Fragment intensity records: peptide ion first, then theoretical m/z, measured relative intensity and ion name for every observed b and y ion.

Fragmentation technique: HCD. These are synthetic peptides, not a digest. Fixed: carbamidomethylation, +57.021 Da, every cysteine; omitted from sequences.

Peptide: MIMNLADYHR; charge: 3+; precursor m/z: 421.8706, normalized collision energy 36
[
156.593	50 y2^2+
175.119	709 y1
238.124	50 y3^2+
245.132	290 b2
312.178	240 y2
331.156	30 y5^2+
376.172	30 b3
475.241	999 y3
490.215	30 b4
590.268	569 y4
661.305	739 y5
774.389	370 y6
888.432	340 y7
1019.473	80 y8
]

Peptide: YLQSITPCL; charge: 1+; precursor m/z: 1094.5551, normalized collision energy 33
[
277.155	270 b2
292.133	470 y2
389.185	999 y3
405.213	240 b3
490.233	340 y4
492.245	190 b4
605.329	20 b5
706.377	50 b6
]

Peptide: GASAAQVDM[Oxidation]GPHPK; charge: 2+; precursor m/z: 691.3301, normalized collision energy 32
[
129.066	130 b2
147.113	30 y1
216.098	340 b3
244.166	559 y2
287.135	330 b4
358.172	390 b5
381.224	30 y3
448.718	30 y8^2+
478.277	90 y4
486.231	110 b6
512.748	110 y9^2+
535.299	260 y5
548.266	270 y10^2+
583.785	160 y11^2+
585.299	80 b7
627.301	240 y12^2+
662.819	30 y13^2+
682.334	490 y6
700.326	50 b8
797.361	849 y7
847.361	10 b9
896.429	999 y8
1024.488	649 y9
1095.525	599 y10
1138.495	140 b12
1166.562	110 y11
1253.594	50 y12
]

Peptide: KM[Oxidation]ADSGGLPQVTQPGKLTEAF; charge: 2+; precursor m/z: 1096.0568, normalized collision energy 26
[
276.138	40 b2
462.202	240 b4
549.234	40 b5
606.255	40 b6
708.393	80 y6
776.361	759 b8
806.412	40 b16^2+
862.467	999 y8
862.954	280 b17^2+
913.477	200 b18^2+
977.999	360 b19^2+
990.525	80 y9
1001.472	120 b10
1013.517	440 b20^2+
1032.009	80 y20^2+
1091.573	200 y10
1100.541	240 b11
1190.642	40 y11
1201.588	80 b12
1329.647	280 b13
1415.753	320 y13
]

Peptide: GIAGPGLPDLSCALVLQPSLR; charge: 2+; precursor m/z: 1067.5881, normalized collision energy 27
[
171.113	10 b2
175.119	20 y1
242.150	10 b3
299.171	30 b4
375.235	10 y3
396.224	100 b5
453.246	160 b6
472.288	440 y4
566.330	410 b7
600.346	160 y5
713.430	170 y6
784.927	130 y14^2+
812.499	110 y7
841.469	20 y15^2+
891.493	30 b10
918.506	310 y17^2+
925.583	50 y8
947.017	220 y18^2+
978.525	10 b11
982.535	50 y19^2+
996.620	40 y9
1156.651	60 y10
1243.683	130 y11
1322.677	20 b14
1356.767	70 y12
1421.746	40 b15
1471.794	20 y13
1534.830	30 b16
1568.846	999 y14
1662.888	40 b17
1681.931	30 y15
1738.952	10 y16
1836.005	20 y17
1893.026	10 y18
]

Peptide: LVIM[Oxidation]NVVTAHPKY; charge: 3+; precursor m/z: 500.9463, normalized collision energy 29
[
182.081	110 y1
213.160	999 b2
272.648	50 y4^2+
308.166	20 y5^2+
310.176	30 y2
326.244	80 b3
358.690	100 y6^2+
407.229	759 y3
408.224	200 y7^2+
457.758	30 y8^2+
473.279	70 b4
514.780	140 y9^2+
544.288	150 y4
587.322	160 b5
588.298	599 y10^2+
615.325	140 y5
644.840	989 y11^2+
686.391	130 b6
694.374	160 y12^2+
716.373	619 y6
785.459	10 b7
815.441	599 y7
914.509	90 y8
1028.552	290 y9
1175.588	40 y10
]

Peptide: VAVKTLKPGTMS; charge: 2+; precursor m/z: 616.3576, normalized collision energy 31
[
106.050	40 y1
171.113	729 b2
237.090	90 y2
270.181	210 b3
398.276	130 b4
419.281	10 b8^2+
481.771	539 y9^2+
492.212	999 y5
498.316	30 b10^2+
499.324	180 b5
531.305	340 y10^2+
563.836	150 b11^2+
566.823	290 y11^2+
612.408	210 b6
620.307	290 y6
733.391	300 y7
740.503	100 b7
834.439	959 y8
894.577	20 b9
962.534	529 y9
995.625	30 b10
1061.602	130 y10
1132.639	20 y11
]

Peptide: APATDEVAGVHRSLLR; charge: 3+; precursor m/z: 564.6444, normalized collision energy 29
[
169.097	239 b2
175.119	52 y1
240.134	73 b3
341.182	21 b4
456.209	10 b5
469.288	42 y8^2+
504.807	73 y9^2+
554.341	125 y10^2+
618.862	218 y11^2+
676.376	333 y12^2+
726.900	729 y13^2+
762.418	999 y14^2+
810.944	125 y15^2+
]

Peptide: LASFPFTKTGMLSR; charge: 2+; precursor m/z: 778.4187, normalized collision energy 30
[
175.119	50 y1
185.128	220 b2
262.151	30 y2
272.160	350 b3
375.235	20 y3
419.229	20 b4
447.247	30 y8^2+
506.276	20 y4
516.282	10 b5
520.781	40 y9^2+
563.297	100 y5
569.308	819 y10^2+
642.842	190 y11^2+
664.345	210 y6
686.358	160 y12^2+
721.877	110 y13^2+
792.440	160 y7
893.487	220 y8
1040.556	150 y9
1137.609	999 y10
1284.677	40 y11
1371.709	70 y12
]

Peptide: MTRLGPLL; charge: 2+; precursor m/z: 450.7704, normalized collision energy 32
[
132.102	709 y1
233.095	30 b2
245.186	40 y2
280.155	60 b5^2+
328.681	320 b6^2+
342.239	70 y3
385.223	80 b7^2+
389.197	170 b3
399.260	30 y4
502.281	70 b4
559.302	999 b5
656.355	150 b6
668.445	180 y6
769.439	899 b7
]

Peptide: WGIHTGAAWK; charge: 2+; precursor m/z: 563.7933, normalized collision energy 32
[
147.113	999 y1
244.108	534 b2
333.192	379 y2
357.192	69 b3
362.182	69 b7^2+
385.701	431 y7^2+
404.229	138 y3
442.243	172 y8^2+
470.754	431 y9^2+
475.266	52 y4
490.741	52 b9^2+
494.251	155 b4
532.288	310 y5
595.299	69 b5
633.336	603 y6
723.357	86 b7
770.394	620 y7
794.394	482 b8
940.500	258 y9
980.474	138 b9
]

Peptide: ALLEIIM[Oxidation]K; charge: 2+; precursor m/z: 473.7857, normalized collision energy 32
[
147.113	110 y1
185.128	999 b2
294.148	849 y2
298.213	140 b3
381.725	70 y6^2+
407.232	589 y3
427.255	70 b4
520.316	709 y4
540.339	20 b5
649.359	609 y5
762.443	619 y6
875.527	20 y7
]